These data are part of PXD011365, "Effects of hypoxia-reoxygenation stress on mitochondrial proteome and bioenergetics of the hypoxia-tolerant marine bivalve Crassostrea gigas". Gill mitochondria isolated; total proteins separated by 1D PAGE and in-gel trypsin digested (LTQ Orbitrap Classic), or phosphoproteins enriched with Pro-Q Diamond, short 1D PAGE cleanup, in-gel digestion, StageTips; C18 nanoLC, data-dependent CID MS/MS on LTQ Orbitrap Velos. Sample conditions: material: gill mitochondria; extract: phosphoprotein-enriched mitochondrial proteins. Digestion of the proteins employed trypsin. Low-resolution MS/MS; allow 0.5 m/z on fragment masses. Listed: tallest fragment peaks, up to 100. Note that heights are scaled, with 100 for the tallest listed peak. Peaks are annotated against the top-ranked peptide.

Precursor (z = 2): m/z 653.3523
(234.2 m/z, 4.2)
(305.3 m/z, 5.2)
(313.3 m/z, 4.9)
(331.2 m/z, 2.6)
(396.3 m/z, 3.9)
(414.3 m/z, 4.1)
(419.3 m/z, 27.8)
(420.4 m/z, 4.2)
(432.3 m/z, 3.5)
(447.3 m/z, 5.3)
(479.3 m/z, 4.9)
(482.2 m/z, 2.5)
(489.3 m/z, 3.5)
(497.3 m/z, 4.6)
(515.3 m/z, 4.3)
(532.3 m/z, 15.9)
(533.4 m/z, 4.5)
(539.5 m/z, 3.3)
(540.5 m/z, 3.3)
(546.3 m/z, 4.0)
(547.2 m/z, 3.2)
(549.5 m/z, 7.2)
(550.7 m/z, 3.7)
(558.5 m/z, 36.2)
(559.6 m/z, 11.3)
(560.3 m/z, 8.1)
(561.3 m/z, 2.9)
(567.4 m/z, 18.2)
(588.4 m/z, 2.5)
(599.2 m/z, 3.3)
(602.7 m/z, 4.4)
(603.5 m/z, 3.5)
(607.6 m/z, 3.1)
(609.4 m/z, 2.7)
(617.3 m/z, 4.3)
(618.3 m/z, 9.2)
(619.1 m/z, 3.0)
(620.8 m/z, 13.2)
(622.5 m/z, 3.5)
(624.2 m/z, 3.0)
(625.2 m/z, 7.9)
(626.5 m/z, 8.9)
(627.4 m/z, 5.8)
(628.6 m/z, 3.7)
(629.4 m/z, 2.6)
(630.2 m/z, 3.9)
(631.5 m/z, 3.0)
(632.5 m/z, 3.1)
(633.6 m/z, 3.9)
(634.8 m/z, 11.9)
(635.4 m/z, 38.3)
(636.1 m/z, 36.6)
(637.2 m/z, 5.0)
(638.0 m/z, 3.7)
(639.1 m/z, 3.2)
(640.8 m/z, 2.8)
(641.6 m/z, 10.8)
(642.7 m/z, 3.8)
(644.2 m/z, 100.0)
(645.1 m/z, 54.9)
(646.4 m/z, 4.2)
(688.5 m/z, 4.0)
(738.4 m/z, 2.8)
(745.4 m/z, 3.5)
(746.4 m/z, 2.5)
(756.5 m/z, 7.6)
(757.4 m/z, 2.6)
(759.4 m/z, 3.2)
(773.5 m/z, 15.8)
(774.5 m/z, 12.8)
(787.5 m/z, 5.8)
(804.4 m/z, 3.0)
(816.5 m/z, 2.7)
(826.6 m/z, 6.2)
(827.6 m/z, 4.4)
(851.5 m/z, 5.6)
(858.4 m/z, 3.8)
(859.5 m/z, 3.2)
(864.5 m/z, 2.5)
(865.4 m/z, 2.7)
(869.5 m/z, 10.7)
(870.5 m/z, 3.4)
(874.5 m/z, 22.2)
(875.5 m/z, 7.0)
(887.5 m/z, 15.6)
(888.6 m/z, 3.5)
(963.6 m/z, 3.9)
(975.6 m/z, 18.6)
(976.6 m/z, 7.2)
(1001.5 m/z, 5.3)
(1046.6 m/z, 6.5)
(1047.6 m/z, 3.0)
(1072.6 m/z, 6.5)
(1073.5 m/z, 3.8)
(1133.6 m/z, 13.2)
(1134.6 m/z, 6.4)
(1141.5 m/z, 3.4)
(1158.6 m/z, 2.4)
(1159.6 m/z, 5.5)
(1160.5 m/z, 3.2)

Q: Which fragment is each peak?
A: y(2) +SK at 234.2; y(3) +A at 305.3; y(4) +N at 419.3; y(5) +I at 532.3; y(7) +QL at 773.5; y(8) +T at 874.5; y(9) +T at 975.6; y(10) +A at 1046.6; y(11) +S at 1133.6; y(11)²⁺ at 567.4; b(4) at 331.2; b(5) +T at 432.3; b(9) at 887.5; b(10) +N at 1001.5; b(11) +A at 1072.6; b(12) +S at 1159.6; y(11)-H2O²⁺ at 558.5; b(4)-H2O at 313.3; b(5)-H2O at 414.3; b(9)-H2O at 869.5; p-H2O²⁺ at 644.2; y(4)+i at 420.4; y(8)+i at 875.5; b(9)+i at 888.6; y(9)+i at 976.6; y(10)+i at 1047.6; b(11)+i at 1073.5; y(11)+i at 1134.6; b(12)+i at 1160.5

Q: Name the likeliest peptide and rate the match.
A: TASATTQLINASK
Certainty: 99%

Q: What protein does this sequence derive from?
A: Talin-1 (A0A8W8NQ89), residues 911 to 923 (not unique: other genes encoding it, 11).

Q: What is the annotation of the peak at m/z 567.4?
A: m/z 567.4 corresponds to y(11)²⁺, i.e. the last 11 residues (SATTQLINASK), charge 2+.

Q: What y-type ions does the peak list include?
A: y2, y3, y4, y5, y7, y8, y9, y10 and y11.

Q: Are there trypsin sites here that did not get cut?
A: No site was missed.